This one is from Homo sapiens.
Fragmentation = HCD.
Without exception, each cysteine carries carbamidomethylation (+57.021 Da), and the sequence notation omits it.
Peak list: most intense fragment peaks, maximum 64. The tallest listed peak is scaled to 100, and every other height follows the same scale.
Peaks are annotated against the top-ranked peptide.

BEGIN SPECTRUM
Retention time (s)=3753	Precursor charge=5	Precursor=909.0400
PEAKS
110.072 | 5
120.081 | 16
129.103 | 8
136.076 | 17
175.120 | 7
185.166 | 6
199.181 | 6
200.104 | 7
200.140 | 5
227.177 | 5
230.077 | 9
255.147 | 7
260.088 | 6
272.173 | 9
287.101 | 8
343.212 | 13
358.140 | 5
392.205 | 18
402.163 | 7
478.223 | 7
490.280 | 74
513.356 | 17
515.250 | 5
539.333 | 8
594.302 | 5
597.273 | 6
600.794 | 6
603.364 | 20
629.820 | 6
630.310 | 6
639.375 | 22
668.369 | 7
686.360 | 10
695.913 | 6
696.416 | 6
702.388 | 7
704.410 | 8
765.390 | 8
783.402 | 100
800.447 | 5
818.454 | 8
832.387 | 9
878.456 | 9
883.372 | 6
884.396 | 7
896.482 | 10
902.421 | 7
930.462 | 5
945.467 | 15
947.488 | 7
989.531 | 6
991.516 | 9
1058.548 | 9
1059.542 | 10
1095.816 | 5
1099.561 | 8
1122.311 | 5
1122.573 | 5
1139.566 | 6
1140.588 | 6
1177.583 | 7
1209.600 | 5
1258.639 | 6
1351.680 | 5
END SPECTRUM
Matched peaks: {"y1 +R": 175.12, "y2 +P": 272.17, "y3 +A": 343.21, "y4 +F": 490.28, "y5 +I": 603.36, "y6 +T": 704.41, "y7 +N": 818.45, "y8 +E": 947.49, "y10 +TE": 1177.58, "y2-NH3": 255.15, "y7-H2O": 800.45, "y8-NH3": 930.46, "imm F": 120.08, "imm Y": 136.08}
Suggested sequence: RPFCLKFNGIVEDFNYGTLLRLDCSQGYTEENTIFAPR
Posterior probability: 60%